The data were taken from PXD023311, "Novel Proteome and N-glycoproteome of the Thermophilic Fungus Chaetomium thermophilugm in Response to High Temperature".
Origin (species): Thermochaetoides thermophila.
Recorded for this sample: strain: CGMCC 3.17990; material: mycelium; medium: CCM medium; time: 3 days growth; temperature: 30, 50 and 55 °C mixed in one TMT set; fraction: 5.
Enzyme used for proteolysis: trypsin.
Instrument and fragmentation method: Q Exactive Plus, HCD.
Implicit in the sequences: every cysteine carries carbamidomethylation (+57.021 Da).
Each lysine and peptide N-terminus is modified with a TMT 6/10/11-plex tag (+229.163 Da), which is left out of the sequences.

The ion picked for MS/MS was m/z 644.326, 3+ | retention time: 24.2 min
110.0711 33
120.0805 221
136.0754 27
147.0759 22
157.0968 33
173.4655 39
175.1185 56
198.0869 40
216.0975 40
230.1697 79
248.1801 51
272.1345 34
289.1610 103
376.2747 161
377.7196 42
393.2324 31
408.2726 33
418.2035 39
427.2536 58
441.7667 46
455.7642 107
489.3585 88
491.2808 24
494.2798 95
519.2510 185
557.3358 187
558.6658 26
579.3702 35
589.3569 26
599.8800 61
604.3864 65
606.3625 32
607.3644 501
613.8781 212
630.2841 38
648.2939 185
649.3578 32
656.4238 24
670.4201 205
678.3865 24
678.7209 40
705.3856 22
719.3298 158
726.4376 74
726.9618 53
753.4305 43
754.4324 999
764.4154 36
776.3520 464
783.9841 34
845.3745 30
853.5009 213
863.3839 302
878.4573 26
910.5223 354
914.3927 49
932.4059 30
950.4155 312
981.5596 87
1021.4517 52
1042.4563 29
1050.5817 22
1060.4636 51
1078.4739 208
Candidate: YTLFVGASSGAETENR
Chance of being right: 99%
Calculated monoisotopic mass: 1929.9635 Da
Bonds covered: 15 of 15
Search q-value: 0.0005
Order not shown by the fragments: none
Peaks accounted for:
110.0711 33 n/a
120.0805 221 immonium F
136.0754 27 immonium Y
147.0759 22 n/a
157.0968 33 int(VG)
173.4655 39 n/a
175.1185 56 y1
198.0869 40 int(GAS-H2O)
216.0975 40 int(GAS)
230.1697 79 whole tag
248.1801 51 n/a
272.1345 34 y2-NH3
289.1610 103 y2
376.2747 161 n/a
377.7196 42 n/a
393.2324 31 b1
408.2726 33 n/a
418.2035 39 y3
427.2536 58 n/a
441.7667 46 n/a
455.7642 107 n/a
489.3585 88 n/a
491.2808 24 n/a
494.2798 95 b2
519.2510 185 y4
557.3358 187 n/a
558.6658 26 n/a
579.3702 35 a3
589.3569 26 b3-H2O
599.8800 61 n/a
604.3864 65 n/a
606.3625 32 n/a
607.3644 501 b3
613.8781 212 n/a
630.2841 38 y5-H2O
648.2939 185 y5
649.3578 32 n/a
656.4238 24 n/a
670.4201 205 n/a
678.3865 24 n/a
678.7209 40 n/a
705.3856 22 n/a
719.3298 158 y6
726.4376 74 a4
726.9618 53 n/a
753.4305 43 n/a
754.4324 999 b4
764.4154 36 n/a
776.3520 464 y7
783.9841 34 n/a
845.3745 30 y8-H2O
853.5009 213 b5
863.3839 302 y8
878.4573 26 n/a
910.5223 354 b6
914.3927 49 n/a
932.4059 30 y9-H2O
950.4155 312 y9
981.5596 87 b7
1021.4517 52 y10
1042.4563 29 n/a
1050.5817 22 b8-H2O
1060.4636 51 y11-H2O
1078.4739 208 y11